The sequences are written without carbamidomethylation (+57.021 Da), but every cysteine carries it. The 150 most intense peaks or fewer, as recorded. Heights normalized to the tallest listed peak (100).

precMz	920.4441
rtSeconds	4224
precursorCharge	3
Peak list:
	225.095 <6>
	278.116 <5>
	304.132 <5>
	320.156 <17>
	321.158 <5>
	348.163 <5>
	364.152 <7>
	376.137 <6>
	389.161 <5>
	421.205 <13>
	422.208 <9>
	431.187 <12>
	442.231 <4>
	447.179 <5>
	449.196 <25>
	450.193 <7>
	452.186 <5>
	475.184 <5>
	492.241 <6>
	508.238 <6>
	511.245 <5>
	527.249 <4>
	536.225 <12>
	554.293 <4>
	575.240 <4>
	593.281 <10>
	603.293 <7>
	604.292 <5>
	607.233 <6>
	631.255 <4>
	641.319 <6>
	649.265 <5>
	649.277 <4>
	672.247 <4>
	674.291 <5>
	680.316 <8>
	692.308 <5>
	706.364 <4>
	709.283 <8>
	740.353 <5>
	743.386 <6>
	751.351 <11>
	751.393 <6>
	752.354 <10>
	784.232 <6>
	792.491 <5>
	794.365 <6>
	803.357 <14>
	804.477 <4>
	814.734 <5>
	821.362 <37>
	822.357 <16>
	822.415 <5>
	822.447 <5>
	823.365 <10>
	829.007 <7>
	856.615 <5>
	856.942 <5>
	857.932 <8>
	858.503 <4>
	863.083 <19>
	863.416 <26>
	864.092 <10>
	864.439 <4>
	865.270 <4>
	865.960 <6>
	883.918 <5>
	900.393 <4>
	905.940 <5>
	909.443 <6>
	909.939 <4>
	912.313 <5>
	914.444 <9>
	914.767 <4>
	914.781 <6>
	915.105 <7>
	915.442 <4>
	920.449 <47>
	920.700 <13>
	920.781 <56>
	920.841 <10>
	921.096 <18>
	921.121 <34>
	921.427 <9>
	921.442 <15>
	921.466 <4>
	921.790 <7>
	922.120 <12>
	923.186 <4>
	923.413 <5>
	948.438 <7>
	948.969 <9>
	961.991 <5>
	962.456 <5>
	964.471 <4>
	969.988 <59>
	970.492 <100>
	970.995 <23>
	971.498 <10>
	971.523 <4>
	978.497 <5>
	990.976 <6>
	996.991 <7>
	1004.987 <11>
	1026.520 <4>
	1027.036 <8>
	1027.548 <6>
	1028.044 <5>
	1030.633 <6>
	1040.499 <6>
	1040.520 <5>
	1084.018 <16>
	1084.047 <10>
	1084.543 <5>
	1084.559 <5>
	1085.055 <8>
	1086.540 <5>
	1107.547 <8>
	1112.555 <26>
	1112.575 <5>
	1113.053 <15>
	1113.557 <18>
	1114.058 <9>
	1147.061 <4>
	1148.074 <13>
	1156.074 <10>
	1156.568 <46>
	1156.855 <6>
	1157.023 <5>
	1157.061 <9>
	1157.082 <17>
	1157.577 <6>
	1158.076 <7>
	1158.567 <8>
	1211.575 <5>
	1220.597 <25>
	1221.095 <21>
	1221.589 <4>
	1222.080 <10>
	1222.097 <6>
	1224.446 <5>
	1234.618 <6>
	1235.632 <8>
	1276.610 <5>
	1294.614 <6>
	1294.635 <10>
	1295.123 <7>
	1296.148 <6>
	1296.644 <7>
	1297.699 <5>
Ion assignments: 970.49 [y(18)(2+) isotope] | 969.99 [y(18)(2+)] | 920.78 [precursor(3+) isotope] | 920.45 [precursor(3+)] | 821.36 [b(8)] | 921.12 [precursor(3+) 2nd isotope] | 863.42 [y(24)(3+) isotope] | 1112.56 [y(21)(2+)] | 449.20 [b(4)] | 1220.60 [y(23)(2+)] | 971.00 [y(18)(2+) 2nd isotope] | 1221.10 [y(23)(2+) isotope] | 863.08 [y(24)(3+)] | 1113.56 [y(21)(2+) 2nd isotope] | 320.16 [b(3)] | 1113.05 [y(21)(2+) isotope] | 803.36 [b(8)-H2O] | 421.21 [a(4)] | 536.23 [b(5)] | 431.19 [b(4)-H2O] | 1004.99 [b(19)(2+)] | 751.35 [y(7)] | 752.35 [y(7) isotope] | 1084.05 [b(21)(2+)] | 1156.07 [y(22)(2+)] | 593.28 [y(5)] | 971.50 [y(18)(2+) 3rd isotope] | 914.44 [precursor-H2O(3+)] | 1114.06 [y(21)(2+) 3rd isotope] | 680.32 [y(6)] | 1235.63 [y(11) isotope] | 948.44 [b(18)(2+)] | 915.11 [precursor-NH3(3+) isotope] | 1222.10 [y(23)(2+) 3rd isotope] | 914.78 [precursor-H2O(3+) isotope] | 492.24 [y(4)] | 508.24 [a(5)] | 1234.62 [y(11)] | 1040.52 [b(20)(2+)] | 1211.58 [y(23)-H2O(2+)] | 1084.54 [b(21)(2+) isotope] | 321.16 [b(3) isotope] | 389.16 [internal ASTE] | 915.44 [precursor-NH3(3+) 2nd isotope] | 575.24 [b(6)-H2O] | 1221.59 [y(23)(2+) 2nd isotope] | 914.77 [precursor-NH3(3+)] | 864.44 [y(8)] | 1026.52 [y(19)(2+)] | 1147.06 [y(22)-H2O(2+)] | 900.39 [b(9)-H2O]
Match: TAFESGDLPQAASHLQELLASTESTR - 0.90
Theoretical neutral mass: 2758.3410 Da
Mass error: -11.0 ppm
Share of listed intensity explained: 54%
Precursor neutral mass: 2758.310 Da
Order taken from the database: T1-A2, G6-D7, P9-L15, Q16-L18, E23-R26

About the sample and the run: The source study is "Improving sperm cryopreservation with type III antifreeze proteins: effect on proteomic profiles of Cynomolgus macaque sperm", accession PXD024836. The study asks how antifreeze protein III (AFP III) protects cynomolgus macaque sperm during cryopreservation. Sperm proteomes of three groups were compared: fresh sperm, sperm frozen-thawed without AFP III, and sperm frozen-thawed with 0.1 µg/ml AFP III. The sample: organism: Macaca fascicularis; material: sperm. The protease here was trypsin. The instrument was timsTOF Pro.